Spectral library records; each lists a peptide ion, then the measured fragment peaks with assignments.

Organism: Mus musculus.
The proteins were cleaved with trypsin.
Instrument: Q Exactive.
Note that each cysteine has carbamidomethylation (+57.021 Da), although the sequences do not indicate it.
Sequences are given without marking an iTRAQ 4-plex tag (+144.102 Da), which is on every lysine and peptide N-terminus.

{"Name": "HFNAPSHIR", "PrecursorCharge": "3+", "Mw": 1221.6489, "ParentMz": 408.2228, "x": [110.071, 112.087, 120.081, 133.043, 145.108, 156.113, 158.092, 169.097, 175.119, 179.065, 182.072, 207.087, 213.033, 213.135, 223.155, 225.098, 229.129, 231.157, 232.141, 246.156, 249.633, 251.150, 257.139, 258.145, 259.152, 271.176, 272.143, 281.172, 282.167, 285.151, 286.151, 288.203, 291.214, 301.198, 303.177, 304.140, 322.151, 338.182, 351.215, 360.200, 375.704, 379.210, 420.221, 425.262, 429.237, 439.265, 456.293, 474.268, 490.261, 500.295, 512.294, 513.317, 521.267, 528.290, 543.281, 557.340, 592.320, 606.300, 609.346, 614.317, 627.355, 653.373, 654.357, 671.384], "ab": [441, 68, 315, 126, 288, 54, 261, 129, 1000, 126, 53, 49, 73, 67, 107, 228, 65, 53, 130, 67, 224, 74, 59, 67, 134, 177, 224, 101, 188, 68, 102, 177, 224, 65, 381, 72, 73, 71, 56, 102, 60, 75, 70, 161, 90, 209, 288, 67, 49, 52, 357, 121, 72, 223, 169, 145, 56, 84, 325, 61, 109, 64, 102, 648], "ann": ["Imm-H", "Imm-R-NH3", "Imm-F", "", "cleaved tag", "", "y_1-NH3", "AP internal", "y_1", "", "", "SH-H2O internal", "", "y_3^2", "HI-CO internal", "SH internal", "", "", "", "", "", "HI internal", "", "", "", "y_2-NH3", "b_3^2", "", "b_1", "", "", "y_2", "", "", "", "PSH-H2O internal", "PSH internal", "SHI internal", "", "", "", "", "", "y_3", "b_2", "", "", "", "", "", "y_4", "", "", "", "b_3", "", "y_5-NH3", "", "y_5", "b_4", "", "", "", ""]}
Confidence: near certain, 99%

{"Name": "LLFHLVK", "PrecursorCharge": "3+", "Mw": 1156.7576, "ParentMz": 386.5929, "x": [102.055, 110.071, 120.081, 130.050, 130.065, 136.076, 143.102, 143.109, 145.108, 147.101, 153.066, 154.047, 158.092, 159.092, 175.119, 181.061, 185.165, 199.071, 199.181, 202.130, 216.146, 223.155, 226.118, 227.175, 228.182, 229.100, 230.198, 232.140, 245.172, 246.156, 246.193, 251.150, 257.140, 258.193, 268.107, 273.168, 274.152, 285.134, 289.210, 291.215, 301.199, 314.208, 320.717, 328.205, 331.173, 343.282, 345.226, 358.257, 370.297, 371.277, 373.221, 388.280, 389.282, 390.283, 398.219, 404.298, 416.262, 444.257, 490.351, 503.367, 515.331, 518.346, 627.409, 642.323], "ab": [136, 1000, 190, 55, 28, 28, 24, 29, 308, 20, 30, 43, 32, 62, 142, 44, 55, 50, 28, 18, 23, 45, 21, 19, 23, 24, 113, 29, 22, 57, 51, 35, 37, 389, 20, 56, 108, 31, 58, 773, 96, 56, 27, 23, 129, 55, 32, 20, 27, 356, 21, 19, 25, 540, 25, 40, 148, 77, 181, 174, 32, 278, 36, 21], "ann": ["", "Imm-H", "Imm-F", "", "", "", "", "", "cleaved tag", "", "", "", "", "", "", "", "", "", "", "", "", "HL-CO internal", "", "", "", "", "a_1", "", "", "", "", "HL internal", "FH-CO internal", "b_1", "", "", "", "FH internal", "", "y_1", "", "", "y_4^2", "b_4^2", "", "a_2", "", "", "", "b_2", "", "", "", "y_2", "LFH internal", "", "", "", "a_3", "y_3", "", "b_3", "", ""]}
Confidence: very likely, 95%
Lower-ranked matches: LIFHLVK [long shot, 5%]

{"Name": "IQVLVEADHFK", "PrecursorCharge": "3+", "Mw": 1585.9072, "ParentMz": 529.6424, "x": [110.071, 120.081, 136.076, 145.109, 155.082, 159.092, 167.082, 175.119, 181.097, 212.103, 221.129, 230.198, 235.108, 258.193, 278.150, 291.215, 296.160, 298.176, 301.200, 315.233, 327.130, 348.236, 359.241, 362.252, 367.233, 372.236, 386.289, 394.209, 395.229, 401.233, 404.299, 414.283, 438.284, 462.284, 466.302, 475.337, 478.315, 485.321, 488.299, 493.312, 494.297, 506.310, 542.343, 575.340, 598.405, 621.337, 654.395, 663.395, 678.350, 687.492, 691.391, 704.370, 708.419, 722.385, 761.396, 779.406, 787.412, 801.460, 805.423, 819.449, 823.434, 913.586, 914.633, 960.492], "ab": [66, 1000, 232, 213, 48, 48, 63, 53, 50, 37, 41, 63, 133, 154, 71, 374, 44, 38, 55, 37, 110, 39, 126, 251, 42, 45, 57, 90, 76, 41, 80, 108, 96, 41, 34, 90, 63, 101, 36, 38, 65, 167, 41, 34, 62, 544, 35, 39, 35, 38, 92, 236, 38, 96, 118, 44, 212, 185, 193, 160, 63, 36, 66, 40], "ann": ["Imm-H", "Imm-F", "", "cleaved tag", "", "", "", "", "", "", "", "a_1", "", "b_1", "", "y_1", "", "", "", "", "", "", "", "", "", "", "", "", "", "", "", "", "y_2", "", "", "", "", "b_3", "", "", "", "", "", "y_3", "b_4", "", "", "", "", "", "", "", "", "", "", "", "", "", "", "", "", "", "", ""]}
Confidence: near certain, 99%